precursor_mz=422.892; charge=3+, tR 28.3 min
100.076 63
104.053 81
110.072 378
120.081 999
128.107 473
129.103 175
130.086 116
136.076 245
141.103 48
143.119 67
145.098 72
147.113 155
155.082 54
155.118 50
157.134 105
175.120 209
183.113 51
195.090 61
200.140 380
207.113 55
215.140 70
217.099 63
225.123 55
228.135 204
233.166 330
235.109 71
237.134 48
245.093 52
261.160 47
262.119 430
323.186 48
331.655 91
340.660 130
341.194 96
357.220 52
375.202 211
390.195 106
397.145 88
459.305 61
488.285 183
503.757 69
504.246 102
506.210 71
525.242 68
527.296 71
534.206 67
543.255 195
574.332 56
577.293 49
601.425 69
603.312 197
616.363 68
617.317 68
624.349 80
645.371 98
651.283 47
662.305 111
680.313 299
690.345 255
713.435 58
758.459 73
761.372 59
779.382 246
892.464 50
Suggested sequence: LFNIVHSDGHK
How sure: 99%
Bond coverage: 8 of 10 | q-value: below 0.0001 | From protein: Cyclin-dependent kinase 1 (FUG_LOCUS671, A0A2H3G0I7) | Residues: 67-77 | Species: Gibberella zeae | Observed mass: 1265.654 Da | Stretches of unproven order: S7-D8, G9-H10
Explained peaks: 110.07 [imm. H], 120.08 [imm. F], 129.10 [y1-H2O+], 130.09 [y1-NH3+], 147.11 [y1+], 195.09 [int(GH)], 200.14 [int(NI-CO)], 228.14 [int(NI)], 233.17 [a2+], 237.13 [int(VH)], 261.16 [b2+], 262.12 [int(FN)], 323.19 [y3-H2O+], 331.66 [y6-H2O++], 340.66 [y6++], 341.19 [y3+], 375.20 [b3+], 390.20 [y7++], 397.15 [int(HSDG)], 488.29 [b4+], 503.76 [y9++], 525.24 [y5-H2O+], 543.26 [y5+], 577.29 [y10++], 662.31 [y6-H2O+], 680.31 [y6+], 761.37 [y7-H2O+], 779.38 [y7+], 892.46 [y8+]

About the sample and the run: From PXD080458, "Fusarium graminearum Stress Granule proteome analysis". The origin of the sample is Fusarium graminearum. Sample conditions: extract: stress granule-enriched fraction. The digest was prepared with trypsin. The spectra were recorded on Q Exactive.